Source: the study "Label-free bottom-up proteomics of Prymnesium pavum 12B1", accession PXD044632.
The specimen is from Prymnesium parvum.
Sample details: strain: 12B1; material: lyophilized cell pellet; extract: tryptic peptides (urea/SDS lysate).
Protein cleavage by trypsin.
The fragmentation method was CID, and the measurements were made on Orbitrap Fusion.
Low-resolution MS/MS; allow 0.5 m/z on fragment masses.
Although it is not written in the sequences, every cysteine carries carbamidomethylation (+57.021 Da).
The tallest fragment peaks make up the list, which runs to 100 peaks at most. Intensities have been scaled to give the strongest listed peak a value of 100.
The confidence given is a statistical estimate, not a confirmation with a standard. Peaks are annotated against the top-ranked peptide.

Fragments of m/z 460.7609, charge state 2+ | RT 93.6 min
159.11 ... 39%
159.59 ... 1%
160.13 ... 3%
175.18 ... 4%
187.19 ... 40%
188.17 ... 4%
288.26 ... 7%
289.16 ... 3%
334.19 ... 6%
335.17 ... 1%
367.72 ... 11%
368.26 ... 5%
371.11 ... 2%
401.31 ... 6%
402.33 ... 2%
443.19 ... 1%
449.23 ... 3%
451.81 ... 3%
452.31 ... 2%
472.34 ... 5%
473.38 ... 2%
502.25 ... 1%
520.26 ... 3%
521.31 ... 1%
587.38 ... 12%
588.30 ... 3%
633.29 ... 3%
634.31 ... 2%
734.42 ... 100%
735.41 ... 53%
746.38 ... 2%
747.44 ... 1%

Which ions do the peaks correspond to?
y1 175.18 | y2 288.26 | y3 401.31 | y4 472.34 | y5 587.38 | y6 734.42 | y6^2 367.72 | b2 187.19 | b3 334.19 | b4 449.23 | b5 520.26 | b6 633.29 | b7 746.38 | b5-H2O 502.25 | a2 159.11 | precursor-H2O^2 451.81 | y3+i 402.33 | y4+i 473.38 | b5+i 521.31 | y5+i 588.30 | y6+i 735.41 | b7+i 747.44

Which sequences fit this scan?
{"SVFDAILR": "confident"}

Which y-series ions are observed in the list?
y1, y2, y3, y4, y5 and y6.